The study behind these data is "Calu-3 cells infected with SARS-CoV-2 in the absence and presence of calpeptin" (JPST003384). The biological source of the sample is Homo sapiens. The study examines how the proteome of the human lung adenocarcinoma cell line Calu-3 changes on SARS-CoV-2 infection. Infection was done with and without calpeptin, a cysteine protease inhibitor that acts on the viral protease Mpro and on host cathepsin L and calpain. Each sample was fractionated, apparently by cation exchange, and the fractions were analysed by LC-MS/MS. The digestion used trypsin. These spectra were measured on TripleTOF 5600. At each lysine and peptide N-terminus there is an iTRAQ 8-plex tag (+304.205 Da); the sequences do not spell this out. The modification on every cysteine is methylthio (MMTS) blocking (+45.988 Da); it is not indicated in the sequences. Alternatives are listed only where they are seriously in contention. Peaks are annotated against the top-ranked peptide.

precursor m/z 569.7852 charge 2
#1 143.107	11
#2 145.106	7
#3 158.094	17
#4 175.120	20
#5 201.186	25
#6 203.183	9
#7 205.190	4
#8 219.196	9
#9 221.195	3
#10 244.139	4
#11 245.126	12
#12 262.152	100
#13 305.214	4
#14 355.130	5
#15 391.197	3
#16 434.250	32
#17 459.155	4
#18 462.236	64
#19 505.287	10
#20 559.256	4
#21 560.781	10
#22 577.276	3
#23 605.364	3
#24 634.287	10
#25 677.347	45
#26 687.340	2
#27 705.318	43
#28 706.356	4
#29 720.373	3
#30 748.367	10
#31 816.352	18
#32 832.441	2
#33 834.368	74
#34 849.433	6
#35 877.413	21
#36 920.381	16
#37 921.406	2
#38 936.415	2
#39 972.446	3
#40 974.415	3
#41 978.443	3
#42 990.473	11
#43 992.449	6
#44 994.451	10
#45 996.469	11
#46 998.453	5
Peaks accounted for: 175.12 is y1 +R, 262.15 is y2 +S, 391.20 is y3 +E, 462.24 is y4 +A, 634.29 is y6 +GD, 705.32 is y7 +A, 434.25 is b1 +E, 505.29 is b2 +A, 677.35 is b4 +GD, 748.37 is b5 +A, 877.41 is b6 +E, 158.09 is y1-17, 244.14 is y2-18, 245.13 is y2-17, 559.26 is y5-18, 849.43 is a6, 560.78 is p-18^2+, 305.21 is tag ion
Suggested sequence: EAGDAESR
Reliability: very strong, 99%
Modifications: only the fixed ones
Calculated mass: 1137.5569 Da
Precursor error: -0.9 ppm
Share of listed intensity explained: 62%
Cleavages seen: 6 of 7
Species: Homo sapiens
Observed mass: 1137.556 Da
Residues the ladder does not order: G3-D4